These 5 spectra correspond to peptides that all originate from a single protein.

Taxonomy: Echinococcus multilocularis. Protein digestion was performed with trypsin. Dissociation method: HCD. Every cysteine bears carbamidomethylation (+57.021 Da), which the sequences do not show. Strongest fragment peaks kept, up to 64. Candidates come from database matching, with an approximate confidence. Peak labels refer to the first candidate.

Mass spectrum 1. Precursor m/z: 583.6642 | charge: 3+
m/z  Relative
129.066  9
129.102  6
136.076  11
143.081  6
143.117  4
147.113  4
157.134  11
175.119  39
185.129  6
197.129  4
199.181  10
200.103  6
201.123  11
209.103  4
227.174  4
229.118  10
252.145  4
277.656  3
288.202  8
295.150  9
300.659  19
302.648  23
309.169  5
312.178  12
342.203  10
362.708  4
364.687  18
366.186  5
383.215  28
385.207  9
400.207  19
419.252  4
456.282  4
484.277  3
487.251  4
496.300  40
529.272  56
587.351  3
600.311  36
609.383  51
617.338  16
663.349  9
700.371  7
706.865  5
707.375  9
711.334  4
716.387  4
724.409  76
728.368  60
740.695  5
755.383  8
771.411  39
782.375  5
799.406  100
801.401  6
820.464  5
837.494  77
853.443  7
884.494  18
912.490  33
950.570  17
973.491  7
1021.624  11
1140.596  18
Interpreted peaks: y1 at 175.119, y2 at 312.178, y3 at 383.215, y4 at 496.300, y5 at 609.383, y6 at 724.409, y6^2 at 362.708, y7 at 837.494, y7^2 at 419.252, y8 at 950.570, y9 at 1021.624, b5 at 529.272, b6 at 600.311, b6^2 at 300.659, b7 at 728.368, b7^2 at 364.687, b8 at 799.406, b8^2 at 400.207, b9 at 912.490, b11 at 1140.596, y2-17 at 295.150, y3-17 at 366.186, y7-17 at 820.464, b8-17 at 782.375, a7 at 700.371, a8 at 771.411, a9 at 884.494, int AI-28 at 157.134, int AI at 185.129, int II-28 at 199.181, int AQ at 200.103, int ID-28 at 201.123, int AH at 209.103, int II at 227.174, int ID at 229.118, int IID at 342.203
Possible identities: {"RIGSDAQAIIDILAHR": "near certain, 99%"}

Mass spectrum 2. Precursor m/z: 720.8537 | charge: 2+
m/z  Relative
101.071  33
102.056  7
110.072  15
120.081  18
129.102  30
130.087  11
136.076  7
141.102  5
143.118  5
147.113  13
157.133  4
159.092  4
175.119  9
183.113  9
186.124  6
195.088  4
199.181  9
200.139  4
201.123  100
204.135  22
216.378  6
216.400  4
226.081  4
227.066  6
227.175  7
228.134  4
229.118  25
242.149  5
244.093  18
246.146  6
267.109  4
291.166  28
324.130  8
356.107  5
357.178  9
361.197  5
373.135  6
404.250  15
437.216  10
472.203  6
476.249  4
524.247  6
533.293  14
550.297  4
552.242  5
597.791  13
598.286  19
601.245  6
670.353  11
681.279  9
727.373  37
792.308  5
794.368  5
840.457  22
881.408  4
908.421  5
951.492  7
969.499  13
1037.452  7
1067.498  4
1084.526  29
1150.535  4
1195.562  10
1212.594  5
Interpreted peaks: y1 at 147.113, y2 at 204.135, y3 at 291.166, y4 at 404.250, y5 at 533.293, y6 at 670.353, y7 at 727.373, y8 at 840.457, y9 at 969.499, y10 at 1084.526, y11 at 1212.594, b2 at 229.118, b3 at 357.178, b4 at 472.203, b5 at 601.245, b9 at 1037.452, b10 at 1150.535, y1-18 at 129.102, y1-17 at 130.087, y2-18 at 186.124, y9-18 at 951.492, y9-18^2 at 476.249, y10-17 at 1067.498, y11-17 at 1195.562, y11-18^2 at 597.791, y11-17^2 at 598.286, a2 at 201.123, int GH at 195.088, int LQ at 242.149, int QD at 244.093, int HE at 267.109, int GHE at 324.130, int QDE at 373.135, int ELGH at 437.216, imm. Q at 101.071, imm. E at 102.056, imm. H at 110.072
Possible identities: {"DLQDELGHELSGK": "near certain, 99%"}

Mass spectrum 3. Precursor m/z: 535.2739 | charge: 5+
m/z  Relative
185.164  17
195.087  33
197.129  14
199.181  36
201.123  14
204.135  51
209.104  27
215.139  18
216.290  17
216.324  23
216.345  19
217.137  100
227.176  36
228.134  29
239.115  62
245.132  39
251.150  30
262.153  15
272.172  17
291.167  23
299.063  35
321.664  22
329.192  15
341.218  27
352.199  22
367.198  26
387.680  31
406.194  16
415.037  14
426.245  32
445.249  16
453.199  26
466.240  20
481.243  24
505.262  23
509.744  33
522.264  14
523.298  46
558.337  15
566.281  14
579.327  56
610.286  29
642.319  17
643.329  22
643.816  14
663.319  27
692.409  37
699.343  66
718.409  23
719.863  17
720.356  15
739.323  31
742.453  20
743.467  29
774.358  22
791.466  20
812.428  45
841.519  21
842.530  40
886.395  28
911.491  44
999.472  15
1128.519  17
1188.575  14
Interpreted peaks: y2 at 204.135, y3 at 367.198, y4 at 481.243, y5 at 610.286, y6 at 739.323, y7 at 886.395, y8 at 999.472, y9 at 1128.519, b2 at 245.132, b9^2 at 509.744, b10^2 at 566.281, b12-18^2 at 643.329, a2 at 217.137
Possible identities: {"IMLAHAEHDLATLKELFEENYGK": "near certain, 99%"}

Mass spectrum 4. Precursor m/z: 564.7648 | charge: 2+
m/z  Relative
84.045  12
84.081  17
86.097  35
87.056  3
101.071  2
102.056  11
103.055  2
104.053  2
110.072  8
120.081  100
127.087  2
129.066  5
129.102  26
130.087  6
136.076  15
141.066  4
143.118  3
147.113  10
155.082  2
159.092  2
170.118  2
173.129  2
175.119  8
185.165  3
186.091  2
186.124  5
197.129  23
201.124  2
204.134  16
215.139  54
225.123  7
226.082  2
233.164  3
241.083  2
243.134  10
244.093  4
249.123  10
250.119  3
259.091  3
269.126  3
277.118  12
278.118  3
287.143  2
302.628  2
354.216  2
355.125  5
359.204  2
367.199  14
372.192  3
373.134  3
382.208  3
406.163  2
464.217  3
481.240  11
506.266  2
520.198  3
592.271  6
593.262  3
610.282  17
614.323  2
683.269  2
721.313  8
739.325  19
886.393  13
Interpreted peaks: y1 at 147.113, y2 at 204.134, y3 at 367.199, y4 at 481.240, y5 at 610.282, y6 at 739.325, y7 at 886.393, b2 at 243.134, y1-18 at 129.102, y1-17 at 130.087, y2-18 at 186.124, y4-17 at 464.217, y5-18 at 592.271, y5-17 at 593.262, y6-18 at 721.313, b2-18 at 225.123, b3-18 at 372.192, a1 at 102.056, a2 at 215.139, int EN-18 at 226.082, int EE-18 at 241.083, int EN at 244.093, int FE-28 at 249.123, int EE at 259.091, int FE at 277.118, int EEN-18 at 355.125, int EEN at 373.134, int FEE at 406.163, imm. E-18 at 84.045, imm. K-17 at 84.081, imm. L/I at 86.097, imm. N at 87.056, imm. F at 120.081, imm. Y at 136.076
Possible identities: {"ELFEENYGK": "near certain, 99%"}

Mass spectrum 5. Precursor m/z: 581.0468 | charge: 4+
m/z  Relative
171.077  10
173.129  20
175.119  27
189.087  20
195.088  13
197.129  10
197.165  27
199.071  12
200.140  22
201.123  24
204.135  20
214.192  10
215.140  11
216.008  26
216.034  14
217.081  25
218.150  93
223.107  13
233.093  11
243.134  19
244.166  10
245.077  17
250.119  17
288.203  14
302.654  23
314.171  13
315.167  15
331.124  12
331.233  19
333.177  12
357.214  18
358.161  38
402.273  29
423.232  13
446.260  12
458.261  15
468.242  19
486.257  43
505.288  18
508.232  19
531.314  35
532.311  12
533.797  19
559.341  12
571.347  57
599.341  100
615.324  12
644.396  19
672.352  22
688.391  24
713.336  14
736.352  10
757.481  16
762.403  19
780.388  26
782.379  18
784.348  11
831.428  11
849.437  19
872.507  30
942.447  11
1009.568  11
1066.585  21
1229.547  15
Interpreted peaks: y2 at 218.150, y3 at 331.233, y4 at 402.273, y5 at 531.314, y6 at 644.396, y7 at 757.481, y8 at 872.507, y9 at 1009.568, y9^2 at 505.288, y10 at 1066.585, y10^2 at 533.797, y11^2 at 615.324, y12^2 at 672.352, y14^2 at 780.388, b3 at 357.214, b4 at 486.257, b5 at 599.341, b6 at 762.403, b7 at 849.437, y2-18 at 200.140, y2-17 at 201.123, b4-18 at 468.242, b7-18 at 831.428, a2 at 214.192, a4 at 458.261, a5 at 571.347, int SE-28 at 189.087, int GH at 195.088, int SE-18 at 199.071, int EI-28 at 215.140, int SE at 217.081, int EI at 243.134, int DE at 245.077, int IEA at 314.171, int SEN at 331.124, int IDE at 358.161
Possible identities: {"KIDEIYSENYGHDLIEAIAK": "near certain, 99%"}

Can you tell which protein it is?
Annexin (EmuJ_000243700, A0A087W1L5).

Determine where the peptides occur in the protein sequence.
RIGSDAQAIIDILAHR (3-18), DLQDELGHELSGK (37-49), KIDEIYSENYGHDLIEAIAK (187-206), IMLAHAEHDLATLKELFEENYGK (251-273), ELFEENYGK (265-273).

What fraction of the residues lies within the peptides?
72 of its 300 residues (24%).